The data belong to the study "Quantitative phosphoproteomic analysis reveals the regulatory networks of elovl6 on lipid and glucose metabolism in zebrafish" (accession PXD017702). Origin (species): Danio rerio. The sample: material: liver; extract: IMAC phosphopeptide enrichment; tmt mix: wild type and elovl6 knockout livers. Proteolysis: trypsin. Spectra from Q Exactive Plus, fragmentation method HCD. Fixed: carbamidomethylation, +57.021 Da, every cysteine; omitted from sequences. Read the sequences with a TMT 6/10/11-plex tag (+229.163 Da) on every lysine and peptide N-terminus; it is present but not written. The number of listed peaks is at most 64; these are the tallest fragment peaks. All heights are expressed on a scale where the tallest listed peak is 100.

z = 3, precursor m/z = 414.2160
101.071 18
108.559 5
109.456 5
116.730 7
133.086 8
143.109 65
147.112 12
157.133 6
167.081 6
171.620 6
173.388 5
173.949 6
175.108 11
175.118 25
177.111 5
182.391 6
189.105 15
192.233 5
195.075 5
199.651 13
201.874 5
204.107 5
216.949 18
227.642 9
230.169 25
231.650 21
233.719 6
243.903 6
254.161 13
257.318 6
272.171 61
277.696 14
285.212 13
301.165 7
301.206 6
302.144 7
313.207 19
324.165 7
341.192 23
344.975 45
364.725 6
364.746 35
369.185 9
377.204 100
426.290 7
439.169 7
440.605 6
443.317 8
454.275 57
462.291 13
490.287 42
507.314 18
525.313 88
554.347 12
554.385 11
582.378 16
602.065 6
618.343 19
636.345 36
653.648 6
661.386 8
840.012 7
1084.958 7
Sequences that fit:
1. M(ox)LQAIS(ph)PR	almost certain, 99%
Modified residues: oxidation on M1 and phosphorylation on S6 | Monoisotopic mass: 1239.6250 Da | Precursor error: +1.0 ppm | Matched intensity: 48% | Bonds covered: 6 of 7 | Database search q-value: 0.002 | Neutral mass: 1239.626 Da | Stretches of unproven order: A4-I5
Identified fragments:
| m/z | ion |
|---|---|
| 101.071 | immonium Q |
| 175.118 | y1 |
| 227.642 | y4-98^2 |
| 230.169 | cleaved tag |
| 254.161 | y2-18 |
| 272.171 | y2 |
| 341.192 | y3-98 |
| 377.204 | b1 |
| 426.290 | b2-64 |
| 439.169 | y3 |
| 454.275 | y4-98 |
| 462.291 | a2 |
| 490.287 | b2 |
| 525.313 | y5-98 |
| 554.347 | b3-64 |
| 618.343 | b3 |